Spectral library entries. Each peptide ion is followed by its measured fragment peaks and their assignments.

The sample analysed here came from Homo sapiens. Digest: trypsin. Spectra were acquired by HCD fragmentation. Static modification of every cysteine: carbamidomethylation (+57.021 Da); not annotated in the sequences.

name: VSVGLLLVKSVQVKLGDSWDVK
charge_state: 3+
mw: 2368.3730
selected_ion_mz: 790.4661
mz: [246.182, 200.140, 129.103, 957.558, 228.135, 919.454, 1042.616, 901.016, 806.369, 596.857, 187.108, 844.473, 147.113, 728.434, 1036.496, 1352.644, 1047.556, 794.943, 757.776, 159.113, 1351.643, 1062.613, 452.286, 634.316, 268.166, 907.453, 357.215, 695.412, 339.203, 136.076, 1092.141, 1236.608, 228.170, 428.288, 130.087, 175.120, 647.348, 343.199, 778.409, 259.181, 120.081, 435.270, 730.891, 1149.579, 757.449, 696.073, 1135.671, 998.597, 284.198, 244.130, 438.273, 343.161, 1353.626, 760.442, 565.375, 1460.780, 201.124, 470.300, 1014.096, 1136.156, 496.353, 456.283, 183.149, 1461.760, 183.113, 664.452, 524.277, 784.794, 430.194, 663.384, 397.282, 802.375, 270.182, 1146.621, 1156.665, 782.516, 1019.517, 683.906, 969.564, 361.209, 569.366, 682.455, 243.109, 868.548, 550.299, 831.469, 227.176, 1046.560, 287.177, 173.129, 674.900, 1442.792, 169.098, 247.144, 383.267, 921.469, 1322.846, 920.020, 835.471, 1018.513]
h: [100, 90, 86, 79, 64, 62, 60, 58, 55, 55, 53, 53, 49, 48, 45, 44, 43, 40, 40, 36, 35, 34, 33, 33, 31, 30, 29, 27, 26, 25, 24, 24, 24, 24, 23, 23, 22, 22, 22, 21, 20, 19, 19, 18, 18, 18, 18, 17, 17, 17, 17, 16, 16, 16, 15, 15, 15, 15, 15, 15, 15, 15, 14, 14, 14, 14, 14, 14, 14, 13, 13, 13, 13, 13, 13, 13, 13, 13, 12, 12, 12, 12, 12, 12, 12, 12, 12, 12, 11, 11, 11, 11, 11, 11, 11, 10, 10, 10, 10, 10]
ann: ["y2", "int. VQ-CO", "y1-H2O", "y17²⁺", "int. VQ", "y8", "y19²⁺", "y16²⁺", "y7", null, "b2", "y15²⁺", "y1", "y20³⁺", null, null, "y9", "y14²⁺", "y21³⁺ iso1", "a2", null, "b20²⁺", null, "y5", "b3-H2O", null, "int. SVGL", "y19³⁺", null, null, "y20²⁺", null, "y2-H2O", "a5", "y1-NH3", null, null, "b4", null, null, null, null, "y13²⁺", null, "y21³⁺", null, "y21²⁺", null, "int. GLL", "int. SVG", "b5-H2O", null, null, null, null, "y13", null, null, "y18²⁺", null, null, "b5", null, null, null, null, "y9²⁺", "precursor-NH3³⁺", null, null, "int. GLLL", null, "int. VGL", "y10", null, "b15²⁺", null, null, null, "y3", "b6", "b7", null, "b17²⁺", null, null, "int. LL", null, null, null, null, null, "b2-H2O", null, "int. VGLL", null, "b13", null, "y15-H2O²⁺", null]
Confidence: almost certain, 99%

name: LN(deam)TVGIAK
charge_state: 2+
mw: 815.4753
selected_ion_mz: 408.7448
mz: [588.371, 389.251, 559.356, 703.396, 388.255, 201.123, 685.386, 218.149, 229.118, 183.113, 175.119, 129.066, 487.324, 129.102, 136.076, 373.171, 240.098, 147.113, 288.203, 143.118, 464.212, 258.146, 604.342, 365.179, 297.119, 620.303, 382.209, 702.410, 351.200, 540.259, 233.091, 173.128, 110.071, 156.076, 212.103, 130.086, 502.335, 302.145, 187.143, 468.245, 331.234, 200.140, 486.256, 343.234, 129.052, 171.113, 312.154, 589.290, 195.076, 343.197, 355.161, 539.284, 404.967, 120.081, 157.133, 670.385, 330.167, 211.107, 147.076, 390.210, 701.391, 342.155, 217.083, 199.180, 215.139, 559.438, 371.229, 254.151, 223.071, 278.112, 335.206, 687.402, 310.628, 301.142, 261.087, 270.181, 228.134, 258.108, 631.419, 332.230, 270.632, 570.361, 241.081, 383.228, 136.085, 246.157, 458.259, 270.144, 684.395, 306.667, 155.118, 377.178, 504.294, 663.312, 185.092, 424.255, 365.221, 291.140, 364.198, 331.443]
h: [100, 99, 85, 80, 63, 57, 45, 44, 42, 39, 36, 34, 30, 30, 27, 25, 23, 22, 20, 20, 17, 17, 16, 16, 15, 14, 14, 14, 13, 13, 12, 12, 12, 12, 11, 11, 11, 11, 11, 9, 9, 9, 9, 8, 8, 8, 8, 8, 5, 5, 5, 5, 5, 5, 5, 5, 5, 5, 4, 4, 4, 4, 4, 4, 4, 4, 4, 4, 4, 4, 4, 4, 4, 4, 4, 4, 4, 3, 3, 3, 3, 3, 3, 3, 3, 3, 3, 3, 3, 3, 3, 3, 3, 3, 3, 3, 3, 3, 2, 2]
ann: ["y6", null, null, "y7", "y4", "a2", "y7-H2O", "y2", "b2", null, null, null, "y5", "y1-H2O", null, "int. N(deam)TVG", null, "y1", null, null, null, "int. TVG", null, null, null, null, null, null, null, null, null, null, null, null, null, "y1-NH3", null, null, null, "b5-H2O", "y3", "y2-H2O", "b5", null, null, null, "b3-H2O", null, null, "y7-H2O²⁺", null, null, null, null, null, null, "b3", "b2-H2O", null, null, null, null, null, null, null, null, "y4-NH3", null, null, null, null, null, null, null, null, "int. VGI", null, null, null, null, null, "y6-H2O", null, null, null, null, "a5", null, null, null, null, null, null, null, null, null, null, null, null, null]
Confidence: almost certain, 99%